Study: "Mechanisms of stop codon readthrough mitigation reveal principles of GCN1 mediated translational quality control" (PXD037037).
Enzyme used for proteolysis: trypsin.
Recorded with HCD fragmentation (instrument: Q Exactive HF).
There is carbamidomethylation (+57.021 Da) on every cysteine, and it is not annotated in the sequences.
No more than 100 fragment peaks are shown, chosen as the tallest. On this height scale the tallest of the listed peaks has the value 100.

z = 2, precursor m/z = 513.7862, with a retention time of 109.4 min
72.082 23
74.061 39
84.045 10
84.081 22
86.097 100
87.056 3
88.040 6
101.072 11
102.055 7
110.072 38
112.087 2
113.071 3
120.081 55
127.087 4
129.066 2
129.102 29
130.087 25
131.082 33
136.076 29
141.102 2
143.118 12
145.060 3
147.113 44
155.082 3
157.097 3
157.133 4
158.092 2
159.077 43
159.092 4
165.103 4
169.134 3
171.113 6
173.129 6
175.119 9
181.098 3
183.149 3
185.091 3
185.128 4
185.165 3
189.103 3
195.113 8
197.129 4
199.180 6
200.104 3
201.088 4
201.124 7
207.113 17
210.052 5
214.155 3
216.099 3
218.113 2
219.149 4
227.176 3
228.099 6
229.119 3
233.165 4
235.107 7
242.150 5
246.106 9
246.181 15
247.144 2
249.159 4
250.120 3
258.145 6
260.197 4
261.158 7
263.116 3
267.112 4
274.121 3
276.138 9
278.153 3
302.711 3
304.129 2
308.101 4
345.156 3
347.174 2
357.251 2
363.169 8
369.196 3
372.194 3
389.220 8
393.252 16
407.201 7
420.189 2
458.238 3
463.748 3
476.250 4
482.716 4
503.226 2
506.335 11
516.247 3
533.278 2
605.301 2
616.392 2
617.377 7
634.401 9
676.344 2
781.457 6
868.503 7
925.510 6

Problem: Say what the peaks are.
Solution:
72.08  imm(V)
74.06  a1
84.05  imm(Q-NH3)
84.08  imm(K-NH3)
86.10  imm(L/I)
101.07  imm(Q)
120.08  imm(F)
129.10  y1-H2O
130.09  y1-NH3
131.08  a2
145.06  internal GS
147.11  y1
159.08  b2
207.11  internal SF-CO
214.16  internal QL-CO
218.11  a3
219.15  internal FV-CO
228.10  b3-H2O
233.17  internal LF-CO
235.11  internal SF
242.15  internal QL
246.11  b3
246.18  y2
247.14  internal FV
261.16  internal LF
345.16  internal SFQ-H2O
363.17  internal SFQ
389.22  internal FQL
393.25  y3
420.19  internal GSFQ
476.25  internal SFQL
503.23  b5-H2O
506.34  y4
617.38  y5-NH3
634.40  y5
781.46  y6
868.50  y7
925.51  y8

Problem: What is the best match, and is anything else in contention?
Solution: TGSFQLFVK [high]

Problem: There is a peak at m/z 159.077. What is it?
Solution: Ion b2 is the peak at m/z 159.077: the first 2 residues (TG), charge 1+.

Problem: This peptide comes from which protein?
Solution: Phosphatidylinositol 4-kinase type 2 (CELE_ZC8.6, Q23083, Caenorhabditis elegans), residues 257 to 265.

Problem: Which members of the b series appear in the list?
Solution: b2 and b3.